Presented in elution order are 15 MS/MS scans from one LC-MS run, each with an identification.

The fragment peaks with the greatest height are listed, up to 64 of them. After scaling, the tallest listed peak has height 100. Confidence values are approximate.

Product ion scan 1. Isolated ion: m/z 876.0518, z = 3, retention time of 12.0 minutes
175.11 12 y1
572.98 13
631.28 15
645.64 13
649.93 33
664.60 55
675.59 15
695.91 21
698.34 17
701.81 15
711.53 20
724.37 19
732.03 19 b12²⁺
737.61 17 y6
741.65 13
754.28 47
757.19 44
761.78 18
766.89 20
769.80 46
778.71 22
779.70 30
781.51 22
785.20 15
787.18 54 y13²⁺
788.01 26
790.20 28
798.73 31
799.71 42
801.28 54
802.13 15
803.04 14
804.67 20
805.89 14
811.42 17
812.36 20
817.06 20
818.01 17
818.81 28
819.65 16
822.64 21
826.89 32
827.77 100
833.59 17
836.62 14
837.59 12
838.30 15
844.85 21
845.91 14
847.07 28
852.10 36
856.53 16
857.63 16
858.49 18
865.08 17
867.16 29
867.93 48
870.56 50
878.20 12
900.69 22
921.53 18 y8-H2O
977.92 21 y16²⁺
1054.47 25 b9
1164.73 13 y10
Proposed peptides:
1) AC(+57.02)SGC(+57.02)HHEDHRDPQSDLHPSKR [0.90]

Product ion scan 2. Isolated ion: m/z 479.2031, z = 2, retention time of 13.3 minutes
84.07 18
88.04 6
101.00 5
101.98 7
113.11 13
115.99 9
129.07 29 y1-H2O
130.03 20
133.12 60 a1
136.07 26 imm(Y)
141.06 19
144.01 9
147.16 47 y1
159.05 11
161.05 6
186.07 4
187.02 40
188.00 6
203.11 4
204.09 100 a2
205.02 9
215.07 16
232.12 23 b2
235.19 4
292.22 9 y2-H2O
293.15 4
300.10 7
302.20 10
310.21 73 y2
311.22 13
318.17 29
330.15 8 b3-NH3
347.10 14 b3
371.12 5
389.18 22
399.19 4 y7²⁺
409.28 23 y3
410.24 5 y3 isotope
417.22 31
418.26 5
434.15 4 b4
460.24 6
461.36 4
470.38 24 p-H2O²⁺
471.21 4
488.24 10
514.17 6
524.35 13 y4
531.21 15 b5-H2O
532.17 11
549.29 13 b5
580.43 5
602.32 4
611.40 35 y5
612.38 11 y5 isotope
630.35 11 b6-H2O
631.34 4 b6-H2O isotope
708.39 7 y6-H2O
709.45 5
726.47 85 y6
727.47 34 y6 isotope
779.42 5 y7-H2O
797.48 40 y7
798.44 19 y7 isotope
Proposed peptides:
1) C(+57.02)ADSDVYK [0.99]

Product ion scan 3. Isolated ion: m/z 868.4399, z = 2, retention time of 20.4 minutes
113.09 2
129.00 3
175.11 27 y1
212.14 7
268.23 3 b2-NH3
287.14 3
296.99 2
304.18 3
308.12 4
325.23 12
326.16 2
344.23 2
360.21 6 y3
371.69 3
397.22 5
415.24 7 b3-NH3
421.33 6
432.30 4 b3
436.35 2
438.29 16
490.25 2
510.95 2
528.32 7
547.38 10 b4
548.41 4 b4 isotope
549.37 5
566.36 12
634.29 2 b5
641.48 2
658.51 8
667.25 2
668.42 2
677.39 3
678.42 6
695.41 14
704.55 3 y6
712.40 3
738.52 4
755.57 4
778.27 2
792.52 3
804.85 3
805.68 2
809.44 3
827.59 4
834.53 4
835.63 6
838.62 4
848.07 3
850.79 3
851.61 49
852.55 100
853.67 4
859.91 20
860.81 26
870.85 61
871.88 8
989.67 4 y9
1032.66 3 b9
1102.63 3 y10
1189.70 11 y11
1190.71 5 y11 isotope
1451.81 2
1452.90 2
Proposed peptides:
1) KRFDSIGVENTEANR [0.90]

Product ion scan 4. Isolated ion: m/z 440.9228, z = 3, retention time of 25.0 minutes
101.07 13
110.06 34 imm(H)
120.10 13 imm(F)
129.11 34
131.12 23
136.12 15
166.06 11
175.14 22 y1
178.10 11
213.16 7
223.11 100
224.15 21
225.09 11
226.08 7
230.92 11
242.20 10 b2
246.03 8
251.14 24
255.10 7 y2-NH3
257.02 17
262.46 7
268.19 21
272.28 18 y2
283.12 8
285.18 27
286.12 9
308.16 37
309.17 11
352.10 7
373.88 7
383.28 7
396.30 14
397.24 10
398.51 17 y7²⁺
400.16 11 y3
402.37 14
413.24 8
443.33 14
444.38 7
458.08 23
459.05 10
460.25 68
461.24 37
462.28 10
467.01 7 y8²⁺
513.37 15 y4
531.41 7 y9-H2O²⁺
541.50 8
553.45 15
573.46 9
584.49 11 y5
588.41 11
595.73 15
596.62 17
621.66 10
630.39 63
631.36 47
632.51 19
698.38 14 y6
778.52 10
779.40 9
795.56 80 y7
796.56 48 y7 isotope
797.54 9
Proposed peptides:
1) LQFHPNALKPR [0.99]

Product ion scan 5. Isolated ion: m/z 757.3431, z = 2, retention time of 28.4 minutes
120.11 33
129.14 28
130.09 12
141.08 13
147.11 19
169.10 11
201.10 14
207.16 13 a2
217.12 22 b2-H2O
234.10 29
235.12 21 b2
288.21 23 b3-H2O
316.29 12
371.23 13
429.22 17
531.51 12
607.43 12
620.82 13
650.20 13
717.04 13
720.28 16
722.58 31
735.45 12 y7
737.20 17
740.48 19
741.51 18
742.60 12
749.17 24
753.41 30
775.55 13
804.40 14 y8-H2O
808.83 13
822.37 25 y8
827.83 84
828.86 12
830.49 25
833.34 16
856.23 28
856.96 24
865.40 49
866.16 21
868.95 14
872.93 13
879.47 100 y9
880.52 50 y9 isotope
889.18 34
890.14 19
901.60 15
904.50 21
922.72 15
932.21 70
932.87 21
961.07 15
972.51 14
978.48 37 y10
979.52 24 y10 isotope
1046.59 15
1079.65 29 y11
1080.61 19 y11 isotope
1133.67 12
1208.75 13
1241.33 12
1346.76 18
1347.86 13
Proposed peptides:
1) FSAETVGSETSGEGR [0.99]

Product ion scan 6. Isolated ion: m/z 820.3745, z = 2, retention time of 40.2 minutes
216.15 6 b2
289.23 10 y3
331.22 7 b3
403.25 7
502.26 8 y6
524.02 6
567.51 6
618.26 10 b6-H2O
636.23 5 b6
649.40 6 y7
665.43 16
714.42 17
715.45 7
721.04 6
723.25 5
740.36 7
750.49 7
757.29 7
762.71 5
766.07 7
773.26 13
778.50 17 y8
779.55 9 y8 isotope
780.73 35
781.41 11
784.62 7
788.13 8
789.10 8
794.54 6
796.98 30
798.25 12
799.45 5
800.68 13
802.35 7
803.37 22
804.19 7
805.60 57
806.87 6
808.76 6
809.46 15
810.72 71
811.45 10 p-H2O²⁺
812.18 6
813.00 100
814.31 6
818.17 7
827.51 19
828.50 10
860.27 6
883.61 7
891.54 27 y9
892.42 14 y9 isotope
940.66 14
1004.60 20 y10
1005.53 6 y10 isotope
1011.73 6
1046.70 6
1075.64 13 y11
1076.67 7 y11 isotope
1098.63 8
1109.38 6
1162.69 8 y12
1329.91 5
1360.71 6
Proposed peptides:
1) SQDM(+15.99)SAILEM(+15.99)GGVGGR [0.90]

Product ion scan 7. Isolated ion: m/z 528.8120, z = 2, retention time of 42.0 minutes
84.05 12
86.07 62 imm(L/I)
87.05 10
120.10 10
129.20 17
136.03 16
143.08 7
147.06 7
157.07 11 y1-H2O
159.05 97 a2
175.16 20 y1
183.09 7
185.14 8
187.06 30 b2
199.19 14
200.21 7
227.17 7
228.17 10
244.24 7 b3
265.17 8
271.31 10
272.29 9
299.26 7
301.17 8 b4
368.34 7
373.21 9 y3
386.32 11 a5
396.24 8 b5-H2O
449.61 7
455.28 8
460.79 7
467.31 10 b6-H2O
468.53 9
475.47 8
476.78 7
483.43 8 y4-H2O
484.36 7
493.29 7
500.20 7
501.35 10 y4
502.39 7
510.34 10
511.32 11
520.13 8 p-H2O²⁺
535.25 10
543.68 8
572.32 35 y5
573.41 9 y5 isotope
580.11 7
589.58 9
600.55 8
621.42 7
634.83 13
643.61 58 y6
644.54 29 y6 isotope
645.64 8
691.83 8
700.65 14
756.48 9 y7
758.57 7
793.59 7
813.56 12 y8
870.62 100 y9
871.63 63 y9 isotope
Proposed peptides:
1) SVGGLAAQVVR [0.99]

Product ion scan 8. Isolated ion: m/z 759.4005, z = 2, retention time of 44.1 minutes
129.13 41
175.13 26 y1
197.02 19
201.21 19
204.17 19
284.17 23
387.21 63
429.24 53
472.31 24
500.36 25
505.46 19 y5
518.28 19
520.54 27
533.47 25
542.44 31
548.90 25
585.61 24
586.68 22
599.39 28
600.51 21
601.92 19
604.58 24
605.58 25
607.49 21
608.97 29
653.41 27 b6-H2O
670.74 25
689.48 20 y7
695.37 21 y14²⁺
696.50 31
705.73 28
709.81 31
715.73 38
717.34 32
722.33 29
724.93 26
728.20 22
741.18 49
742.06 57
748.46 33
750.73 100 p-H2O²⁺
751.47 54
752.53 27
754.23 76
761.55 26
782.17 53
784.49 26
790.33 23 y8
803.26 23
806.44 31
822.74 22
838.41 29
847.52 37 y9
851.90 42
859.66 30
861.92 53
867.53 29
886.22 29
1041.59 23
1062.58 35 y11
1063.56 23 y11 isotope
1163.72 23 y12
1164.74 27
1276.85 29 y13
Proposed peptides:
1) QLLTSQGTALSDAGR [0.99]

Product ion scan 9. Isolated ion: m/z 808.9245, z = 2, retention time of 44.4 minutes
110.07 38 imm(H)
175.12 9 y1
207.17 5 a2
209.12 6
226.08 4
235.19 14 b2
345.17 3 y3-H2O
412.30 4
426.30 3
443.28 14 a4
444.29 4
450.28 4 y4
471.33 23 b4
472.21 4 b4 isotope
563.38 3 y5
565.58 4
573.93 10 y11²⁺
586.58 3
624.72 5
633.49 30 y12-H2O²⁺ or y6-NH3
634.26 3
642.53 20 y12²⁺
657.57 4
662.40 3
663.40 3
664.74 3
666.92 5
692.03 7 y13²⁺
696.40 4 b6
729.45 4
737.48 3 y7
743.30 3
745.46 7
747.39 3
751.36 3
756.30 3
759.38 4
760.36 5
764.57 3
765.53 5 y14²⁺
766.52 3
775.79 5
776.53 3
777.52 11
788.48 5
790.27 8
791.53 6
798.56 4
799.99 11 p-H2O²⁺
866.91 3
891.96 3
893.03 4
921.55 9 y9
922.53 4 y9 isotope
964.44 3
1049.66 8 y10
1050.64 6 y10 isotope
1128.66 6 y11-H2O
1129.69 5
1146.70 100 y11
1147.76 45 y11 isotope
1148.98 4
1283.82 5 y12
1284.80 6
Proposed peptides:
1) SFVHPQLASSLSTSR [0.99]

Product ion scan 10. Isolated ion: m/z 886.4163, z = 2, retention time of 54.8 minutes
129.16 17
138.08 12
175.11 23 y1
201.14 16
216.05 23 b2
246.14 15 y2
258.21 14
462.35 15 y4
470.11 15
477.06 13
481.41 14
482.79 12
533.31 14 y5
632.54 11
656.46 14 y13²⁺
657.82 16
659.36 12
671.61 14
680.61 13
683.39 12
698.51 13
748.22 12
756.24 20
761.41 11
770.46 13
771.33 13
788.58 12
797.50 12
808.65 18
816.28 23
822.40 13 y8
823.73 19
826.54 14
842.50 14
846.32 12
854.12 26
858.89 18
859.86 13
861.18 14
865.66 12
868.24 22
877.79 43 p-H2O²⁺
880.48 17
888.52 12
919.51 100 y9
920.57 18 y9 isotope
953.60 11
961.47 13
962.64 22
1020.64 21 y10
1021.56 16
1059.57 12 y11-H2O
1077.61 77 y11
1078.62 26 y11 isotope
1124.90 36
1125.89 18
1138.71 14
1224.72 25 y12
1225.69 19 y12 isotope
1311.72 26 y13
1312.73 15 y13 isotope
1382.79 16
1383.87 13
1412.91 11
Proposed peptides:
1) SQGSTSFGTPAAFASEAR [0.99]

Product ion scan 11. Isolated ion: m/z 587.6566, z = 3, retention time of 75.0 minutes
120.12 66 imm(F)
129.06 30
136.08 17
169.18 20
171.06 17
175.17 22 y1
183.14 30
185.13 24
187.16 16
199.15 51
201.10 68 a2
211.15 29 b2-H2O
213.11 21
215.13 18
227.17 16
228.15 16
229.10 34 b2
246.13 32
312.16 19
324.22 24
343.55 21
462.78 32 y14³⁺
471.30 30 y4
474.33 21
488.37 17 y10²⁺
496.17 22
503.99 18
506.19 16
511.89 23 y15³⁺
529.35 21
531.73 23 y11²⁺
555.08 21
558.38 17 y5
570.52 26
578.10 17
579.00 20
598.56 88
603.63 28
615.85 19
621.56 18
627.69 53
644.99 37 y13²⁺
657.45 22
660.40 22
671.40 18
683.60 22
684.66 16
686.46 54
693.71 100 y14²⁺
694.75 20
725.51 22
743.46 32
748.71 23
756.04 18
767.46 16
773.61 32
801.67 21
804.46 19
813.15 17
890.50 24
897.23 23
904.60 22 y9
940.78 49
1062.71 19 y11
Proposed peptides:
1) DLFPLLSAGTSTSPAKR [0.99]

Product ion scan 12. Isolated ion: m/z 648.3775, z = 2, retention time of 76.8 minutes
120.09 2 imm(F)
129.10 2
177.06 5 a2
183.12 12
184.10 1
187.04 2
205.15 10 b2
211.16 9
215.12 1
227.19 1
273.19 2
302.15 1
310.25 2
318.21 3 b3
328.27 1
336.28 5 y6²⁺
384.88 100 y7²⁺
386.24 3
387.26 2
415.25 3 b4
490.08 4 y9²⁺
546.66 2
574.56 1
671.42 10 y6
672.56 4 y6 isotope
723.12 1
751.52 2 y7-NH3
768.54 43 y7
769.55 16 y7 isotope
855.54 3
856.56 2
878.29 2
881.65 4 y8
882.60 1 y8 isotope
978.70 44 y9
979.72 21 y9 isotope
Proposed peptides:
1) GFIPLPPSIQAR [0.99]

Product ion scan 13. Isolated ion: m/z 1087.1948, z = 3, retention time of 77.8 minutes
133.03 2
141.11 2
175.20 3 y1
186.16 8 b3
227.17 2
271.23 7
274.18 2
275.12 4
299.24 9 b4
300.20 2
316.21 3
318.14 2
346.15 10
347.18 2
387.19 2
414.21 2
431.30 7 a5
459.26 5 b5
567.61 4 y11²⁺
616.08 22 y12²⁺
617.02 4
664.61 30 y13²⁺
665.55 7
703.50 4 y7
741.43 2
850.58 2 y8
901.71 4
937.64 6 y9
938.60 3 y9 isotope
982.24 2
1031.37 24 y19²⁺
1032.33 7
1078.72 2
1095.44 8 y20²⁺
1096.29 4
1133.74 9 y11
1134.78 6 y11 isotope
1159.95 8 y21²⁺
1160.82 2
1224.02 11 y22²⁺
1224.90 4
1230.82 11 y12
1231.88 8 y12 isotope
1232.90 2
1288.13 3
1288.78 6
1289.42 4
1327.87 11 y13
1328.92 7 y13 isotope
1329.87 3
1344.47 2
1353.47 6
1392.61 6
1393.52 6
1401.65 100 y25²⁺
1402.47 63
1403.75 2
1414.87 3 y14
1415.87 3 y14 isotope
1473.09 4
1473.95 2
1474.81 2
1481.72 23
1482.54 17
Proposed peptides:
1) GGALC(+57.02)PEEQEQPYRETSPPPVSFGSLSALR [0.99]

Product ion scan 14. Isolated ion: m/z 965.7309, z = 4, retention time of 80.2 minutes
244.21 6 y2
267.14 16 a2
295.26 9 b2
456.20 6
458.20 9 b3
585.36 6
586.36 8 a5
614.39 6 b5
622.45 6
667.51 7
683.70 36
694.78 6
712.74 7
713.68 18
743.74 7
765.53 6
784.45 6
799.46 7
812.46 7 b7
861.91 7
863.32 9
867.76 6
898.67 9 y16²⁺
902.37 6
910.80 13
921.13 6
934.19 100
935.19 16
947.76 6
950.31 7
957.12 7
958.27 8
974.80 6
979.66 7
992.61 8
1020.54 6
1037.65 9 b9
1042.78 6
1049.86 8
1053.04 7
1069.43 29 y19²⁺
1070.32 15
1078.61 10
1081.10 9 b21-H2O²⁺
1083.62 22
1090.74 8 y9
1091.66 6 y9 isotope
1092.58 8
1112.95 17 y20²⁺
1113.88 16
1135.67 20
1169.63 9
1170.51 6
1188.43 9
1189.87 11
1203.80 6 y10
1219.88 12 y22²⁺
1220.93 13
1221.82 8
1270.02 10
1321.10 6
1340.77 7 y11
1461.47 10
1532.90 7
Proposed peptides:
1) M(+15.99)FYGVVVKPGQTVTLSPEDGGEVLHLSQVC(+57.02)M(+15.99)PQPK [0.90]

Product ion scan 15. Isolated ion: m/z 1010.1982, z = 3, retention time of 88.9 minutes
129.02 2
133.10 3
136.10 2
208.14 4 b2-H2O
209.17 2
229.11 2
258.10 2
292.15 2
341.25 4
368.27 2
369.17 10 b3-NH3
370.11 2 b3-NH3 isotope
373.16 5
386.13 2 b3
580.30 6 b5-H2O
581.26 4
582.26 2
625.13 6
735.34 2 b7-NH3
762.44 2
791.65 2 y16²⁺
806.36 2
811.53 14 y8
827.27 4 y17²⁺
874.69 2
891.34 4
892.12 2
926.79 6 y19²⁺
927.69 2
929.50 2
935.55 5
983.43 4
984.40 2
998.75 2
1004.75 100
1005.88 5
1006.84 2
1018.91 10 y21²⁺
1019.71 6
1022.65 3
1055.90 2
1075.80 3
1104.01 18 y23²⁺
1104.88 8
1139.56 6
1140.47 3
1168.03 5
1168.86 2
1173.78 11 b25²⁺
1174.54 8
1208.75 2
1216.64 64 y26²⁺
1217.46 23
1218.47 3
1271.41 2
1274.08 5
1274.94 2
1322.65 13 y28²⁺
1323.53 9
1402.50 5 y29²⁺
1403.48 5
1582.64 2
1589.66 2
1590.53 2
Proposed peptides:
1) QPC(+57.02)PDPGAGIALAQAGFEPVLGAAGAPALRR [0.99]

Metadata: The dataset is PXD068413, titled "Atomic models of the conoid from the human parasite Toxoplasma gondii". The sample was sourced from Toxoplasma gondii. The protease used was trypsin. The instrument used was Orbitrap Eclipse. MS2 resolution: low (0.5 m/z tolerance).